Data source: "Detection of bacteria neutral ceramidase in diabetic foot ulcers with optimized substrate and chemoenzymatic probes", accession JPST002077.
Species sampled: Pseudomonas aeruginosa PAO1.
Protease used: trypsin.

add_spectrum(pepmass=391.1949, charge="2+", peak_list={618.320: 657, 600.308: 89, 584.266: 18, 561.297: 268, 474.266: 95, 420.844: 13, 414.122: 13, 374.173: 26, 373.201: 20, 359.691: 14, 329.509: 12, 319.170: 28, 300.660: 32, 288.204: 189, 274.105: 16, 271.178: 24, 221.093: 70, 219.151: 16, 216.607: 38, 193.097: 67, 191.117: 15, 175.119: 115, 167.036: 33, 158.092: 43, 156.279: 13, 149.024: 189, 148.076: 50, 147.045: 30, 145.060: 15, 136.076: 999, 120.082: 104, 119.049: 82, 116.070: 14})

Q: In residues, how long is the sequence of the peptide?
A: 7 residues in total.

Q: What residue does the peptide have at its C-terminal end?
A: R, arginine.

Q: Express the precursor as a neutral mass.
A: Using (m/z − 1.00728) × 2, the mass is 780.375 Da.

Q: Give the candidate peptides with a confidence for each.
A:
#1 YGSGELR, probability 99%

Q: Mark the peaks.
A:
m/z 175.119: y1
m/z 288.204: y2
m/z 474.266: y4
m/z 561.297: y5
m/z 618.320: y6
m/z 221.093: b2
m/z 158.092: y1-NH3
m/z 271.178: y2-NH3
m/z 600.308: y6-H2O
m/z 300.660: y6-H2O^2
m/z 193.097: a2
m/z 145.060: internal GS
m/z 274.105: internal SGE
m/z 136.076: imm(Y)

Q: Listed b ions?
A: b2.